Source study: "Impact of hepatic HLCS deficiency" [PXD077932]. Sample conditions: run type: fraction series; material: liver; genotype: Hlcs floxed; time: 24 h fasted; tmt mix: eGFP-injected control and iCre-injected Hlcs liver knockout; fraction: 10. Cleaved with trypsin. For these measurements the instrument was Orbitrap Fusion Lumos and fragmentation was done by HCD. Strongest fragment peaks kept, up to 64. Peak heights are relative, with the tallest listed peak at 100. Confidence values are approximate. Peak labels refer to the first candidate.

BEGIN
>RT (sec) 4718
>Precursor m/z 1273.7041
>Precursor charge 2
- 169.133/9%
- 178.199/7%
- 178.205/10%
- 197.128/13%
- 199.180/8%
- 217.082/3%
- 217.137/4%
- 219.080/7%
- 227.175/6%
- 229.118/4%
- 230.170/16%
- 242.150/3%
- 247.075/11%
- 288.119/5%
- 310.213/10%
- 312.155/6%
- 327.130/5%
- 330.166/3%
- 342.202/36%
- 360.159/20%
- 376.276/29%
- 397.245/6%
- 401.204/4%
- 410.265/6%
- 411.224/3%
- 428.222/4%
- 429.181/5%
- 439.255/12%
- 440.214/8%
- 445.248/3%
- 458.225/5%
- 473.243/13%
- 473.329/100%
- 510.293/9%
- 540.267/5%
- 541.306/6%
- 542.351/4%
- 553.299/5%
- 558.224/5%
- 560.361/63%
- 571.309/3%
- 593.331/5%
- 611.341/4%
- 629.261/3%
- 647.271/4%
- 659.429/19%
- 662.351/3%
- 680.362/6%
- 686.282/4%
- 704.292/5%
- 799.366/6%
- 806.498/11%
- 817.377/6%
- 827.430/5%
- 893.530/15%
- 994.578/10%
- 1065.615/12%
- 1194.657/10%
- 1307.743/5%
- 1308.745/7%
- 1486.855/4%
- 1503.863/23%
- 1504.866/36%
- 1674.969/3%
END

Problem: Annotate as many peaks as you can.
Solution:
y1 +K(tmt) 376.276
y2 +P 473.329
y3 +S 560.361
y4 +V 659.429
y5 +F 806.498
y6 +S 893.530
y7 +T 994.578
y8 +A 1065.615
y9 +E 1194.657
y10 +I 1307.743
y12 +PV 1503.863
b2 +LI 227.175
b3 +D 342.202
b4 +M 473.243
y3-H2O 542.351
a2 199.180
a4 445.248
internal PV-CO 169.133
internal PV 197.128
internal SE 217.082
internal DM-CO 219.080
internal ID 229.118
internal AGL 242.150
internal DM 247.075
internal SEA 288.119
internal LPV 310.213
internal LSE-H2O 312.155
internal LSE 330.166
internal IDM 360.159
internal LSEA 401.204
internal PVIE 439.255
internal PVIEA 510.293
internal PVIEAT 611.341
intact tag 230.170
y10 M+1 1308.745
y12 M+1 1504.866

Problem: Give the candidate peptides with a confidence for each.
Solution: LIDMLSEAGLPVIEATSFVSPK(tmt)
Confidence in the match: confident, 99%
Competing matches: none found

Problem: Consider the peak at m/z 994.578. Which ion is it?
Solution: m/z 994.578 is assigned as y7, that is, the last 7 residues (TSFVSPK), charge 1+.